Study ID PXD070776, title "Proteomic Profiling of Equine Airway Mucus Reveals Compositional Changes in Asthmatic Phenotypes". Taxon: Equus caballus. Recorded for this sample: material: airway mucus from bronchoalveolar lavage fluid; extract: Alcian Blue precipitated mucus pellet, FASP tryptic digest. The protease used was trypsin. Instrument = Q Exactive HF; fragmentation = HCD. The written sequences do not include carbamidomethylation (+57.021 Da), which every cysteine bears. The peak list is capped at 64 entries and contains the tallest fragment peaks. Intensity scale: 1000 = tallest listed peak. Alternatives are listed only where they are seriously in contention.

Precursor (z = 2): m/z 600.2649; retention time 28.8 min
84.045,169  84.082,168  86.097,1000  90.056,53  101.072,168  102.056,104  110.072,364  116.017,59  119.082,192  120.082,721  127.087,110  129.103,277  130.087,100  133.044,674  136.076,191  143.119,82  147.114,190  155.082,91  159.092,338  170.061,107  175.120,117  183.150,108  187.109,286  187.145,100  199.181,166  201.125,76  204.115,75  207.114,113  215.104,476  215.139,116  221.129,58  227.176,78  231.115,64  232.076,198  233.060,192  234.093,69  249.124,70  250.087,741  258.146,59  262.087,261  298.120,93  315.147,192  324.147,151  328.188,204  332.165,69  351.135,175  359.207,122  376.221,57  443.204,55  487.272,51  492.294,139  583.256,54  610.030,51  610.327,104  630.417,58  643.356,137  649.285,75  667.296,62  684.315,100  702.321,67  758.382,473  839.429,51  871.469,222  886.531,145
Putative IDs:
- WQQGTTFTCA - firm
PTMs: only the fixed ones | Bonds covered: 6 of 9 | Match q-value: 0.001
Fragment annotation: 90.056: y1; 250.087: y2; 351.135: y3; 315.147: b2; 443.204: b3; 702.321: b6; 232.076: y2-H2O; 298.120: b2-NH3; 583.256: b5-H2O; 684.315: b6-H2O; 84.045: imm Q-NH3; 101.072: imm Q; 120.082: imm F; 133.044: imm C(cam); 159.092: imm W